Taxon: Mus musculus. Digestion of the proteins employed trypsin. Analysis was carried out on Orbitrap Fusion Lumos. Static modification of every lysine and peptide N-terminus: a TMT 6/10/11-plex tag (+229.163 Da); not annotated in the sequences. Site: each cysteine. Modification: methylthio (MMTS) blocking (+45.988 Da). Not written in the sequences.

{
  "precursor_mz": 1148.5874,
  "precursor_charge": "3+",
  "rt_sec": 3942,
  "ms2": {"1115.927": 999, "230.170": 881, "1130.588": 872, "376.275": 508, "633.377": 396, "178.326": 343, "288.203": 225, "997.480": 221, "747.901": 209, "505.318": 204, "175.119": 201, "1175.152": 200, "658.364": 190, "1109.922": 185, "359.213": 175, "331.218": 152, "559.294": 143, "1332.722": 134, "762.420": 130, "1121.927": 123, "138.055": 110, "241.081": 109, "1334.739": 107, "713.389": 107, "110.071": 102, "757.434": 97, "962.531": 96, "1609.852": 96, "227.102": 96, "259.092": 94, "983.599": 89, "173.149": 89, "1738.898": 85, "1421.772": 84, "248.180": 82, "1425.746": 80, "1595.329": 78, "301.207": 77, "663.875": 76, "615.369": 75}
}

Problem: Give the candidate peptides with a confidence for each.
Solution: EHGESLDKAS[+79.9663]IESTSSYTLLVVGNVNR
Confidence in the match: 99%

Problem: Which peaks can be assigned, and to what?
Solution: 1115.927 is p-H3PO4^3, 230.170 is intact tag, 997.480 is b7, 747.901 is b10-H3PO4^2, 175.119 is y1, 1175.152 is y20-H3PO4^2, 658.364 is y6, 359.213 is b1, 331.218 is a1, 559.294 is y5, 1332.722 is y23-H3PO4^2, 1334.739 is y12, 713.389 is b9^2, 110.071 is H immonium, 757.434 is y7, 1609.852 is y15, 983.599 is y9, 1738.898 is y16, 1421.772 is y13

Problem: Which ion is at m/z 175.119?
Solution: m/z 175.119: y1, the last residue (R), charge 1+.

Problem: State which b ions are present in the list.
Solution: b1, b7 and b9.

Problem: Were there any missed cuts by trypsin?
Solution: 1 missed, following K8.

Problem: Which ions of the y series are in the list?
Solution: y1, y5, y6, y7, y9, y12, y13, y15 and y16.